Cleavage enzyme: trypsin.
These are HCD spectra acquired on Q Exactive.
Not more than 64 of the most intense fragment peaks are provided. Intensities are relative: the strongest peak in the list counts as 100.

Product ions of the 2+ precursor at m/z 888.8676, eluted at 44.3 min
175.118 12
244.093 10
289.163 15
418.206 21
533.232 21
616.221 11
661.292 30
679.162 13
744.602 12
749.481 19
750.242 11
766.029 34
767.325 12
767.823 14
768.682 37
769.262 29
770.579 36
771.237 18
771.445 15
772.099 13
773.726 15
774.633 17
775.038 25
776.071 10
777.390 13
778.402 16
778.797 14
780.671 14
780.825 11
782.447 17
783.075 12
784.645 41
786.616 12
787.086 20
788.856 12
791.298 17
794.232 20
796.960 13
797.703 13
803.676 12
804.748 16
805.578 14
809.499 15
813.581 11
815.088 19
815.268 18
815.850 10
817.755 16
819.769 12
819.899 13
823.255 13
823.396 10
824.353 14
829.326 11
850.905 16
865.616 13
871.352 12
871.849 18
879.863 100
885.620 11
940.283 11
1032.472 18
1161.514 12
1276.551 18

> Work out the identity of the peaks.
y(1): 175.118
b(2): 244.093
y(2): 289.163
y(3): 418.206
y(4): 533.232
b(5): 616.221
y(5): 661.292
y(12)++: 767.325
y(12)++ M+1: 767.823
y(13)++: 824.353
precursor-H2O++: 879.863
y(8): 1032.472
y(9): 1161.514
y(10): 1276.551

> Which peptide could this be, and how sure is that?
ENEQDEENKQDENR
Confidence in the match: near certain, 99%